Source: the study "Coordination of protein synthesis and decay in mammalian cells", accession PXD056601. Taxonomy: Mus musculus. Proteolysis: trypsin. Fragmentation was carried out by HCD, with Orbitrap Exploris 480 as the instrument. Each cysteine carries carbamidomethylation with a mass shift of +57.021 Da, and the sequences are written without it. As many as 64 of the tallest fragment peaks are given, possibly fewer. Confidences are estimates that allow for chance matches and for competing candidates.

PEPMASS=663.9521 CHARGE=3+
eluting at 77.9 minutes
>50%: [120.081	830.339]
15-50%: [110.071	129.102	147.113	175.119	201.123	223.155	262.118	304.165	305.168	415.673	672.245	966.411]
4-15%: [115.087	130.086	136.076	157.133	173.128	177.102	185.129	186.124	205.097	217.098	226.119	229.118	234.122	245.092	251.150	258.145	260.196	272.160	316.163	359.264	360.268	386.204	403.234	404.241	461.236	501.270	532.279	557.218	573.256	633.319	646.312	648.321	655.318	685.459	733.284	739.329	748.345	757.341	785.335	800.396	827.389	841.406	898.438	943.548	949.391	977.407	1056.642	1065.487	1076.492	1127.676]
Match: VEPQSEDDLFPCTCHR (0.90)
Mods: only the fixed ones; Explained intensity: 40%; Bonds covered: 7 of 15; Protein: Protein O-glucosyltransferase 2 (Poglut2, Q9JHP7); Taxon: Mus musculus; Observed mass: 1988.834 Da
Fragment ions: 120.08 -> imm(F) | 830.34 -> y6 | 415.67 -> y6^2+ | 201.12 -> a2 | 110.07 -> imm(H) | 672.25 -> int(PQSEDD) | 175.12 -> y1 | 733.28 -> y5 | 977.41 -> y7 | 229.12 -> b2 | 573.26 -> y4 | 557.22 -> int(PQSED) | 785.34 -> b7